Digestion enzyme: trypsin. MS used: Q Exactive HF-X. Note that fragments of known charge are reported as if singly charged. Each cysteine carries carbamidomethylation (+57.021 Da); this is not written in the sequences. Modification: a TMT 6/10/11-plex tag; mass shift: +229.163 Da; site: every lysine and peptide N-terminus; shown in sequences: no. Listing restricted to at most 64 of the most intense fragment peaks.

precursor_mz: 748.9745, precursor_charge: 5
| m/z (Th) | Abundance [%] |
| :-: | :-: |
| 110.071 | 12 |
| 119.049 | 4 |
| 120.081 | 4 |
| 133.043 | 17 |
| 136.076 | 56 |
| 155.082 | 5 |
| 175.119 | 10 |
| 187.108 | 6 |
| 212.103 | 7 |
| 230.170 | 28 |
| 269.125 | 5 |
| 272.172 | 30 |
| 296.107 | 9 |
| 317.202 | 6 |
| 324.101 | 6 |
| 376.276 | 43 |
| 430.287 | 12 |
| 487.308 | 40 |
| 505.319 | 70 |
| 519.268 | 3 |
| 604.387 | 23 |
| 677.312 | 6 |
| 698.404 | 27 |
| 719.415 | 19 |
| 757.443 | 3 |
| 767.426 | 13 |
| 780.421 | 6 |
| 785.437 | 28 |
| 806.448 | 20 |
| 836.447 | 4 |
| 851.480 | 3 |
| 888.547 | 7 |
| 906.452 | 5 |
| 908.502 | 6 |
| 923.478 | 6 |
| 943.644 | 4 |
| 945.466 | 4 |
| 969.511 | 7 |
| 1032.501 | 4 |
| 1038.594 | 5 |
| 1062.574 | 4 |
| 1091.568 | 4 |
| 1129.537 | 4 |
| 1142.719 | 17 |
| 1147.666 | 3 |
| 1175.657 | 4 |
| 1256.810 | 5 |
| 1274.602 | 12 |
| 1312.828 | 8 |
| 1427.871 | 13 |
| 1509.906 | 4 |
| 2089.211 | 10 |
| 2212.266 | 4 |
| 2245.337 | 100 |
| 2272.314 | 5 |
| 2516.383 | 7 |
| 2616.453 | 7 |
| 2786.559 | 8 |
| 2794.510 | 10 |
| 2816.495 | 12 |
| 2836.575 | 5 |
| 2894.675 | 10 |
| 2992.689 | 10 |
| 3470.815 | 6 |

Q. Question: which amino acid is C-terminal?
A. Lysine, i.e. K.

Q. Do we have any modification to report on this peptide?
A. No modification to report.

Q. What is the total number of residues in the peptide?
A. Number of residues: 30.

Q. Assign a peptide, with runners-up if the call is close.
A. SLGPNSCSANGPGLYLIHGPNLYCYSDVEK [very high]

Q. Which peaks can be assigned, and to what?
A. 110.071 Imm-H, 133.043 Imm-C(cam), 136.076 Imm-Y, 155.082 GP internal, 212.103 PN internal, 230.170 tag ion, 269.125 GPN internal, 296.107 YC-CO internal, 317.202 b1, 324.101 YC internal, 376.276 y1, 430.287 b2, 487.308 b3, 505.319 y2, 604.387 y3, 698.404 b5, 719.415 y4, 757.443 a6, 767.426 b6-H2O, 785.437 b6, 806.448 y5, 945.466 b7, 969.511 y6, 1032.501 b8, 1129.537 y7, 1274.602 b11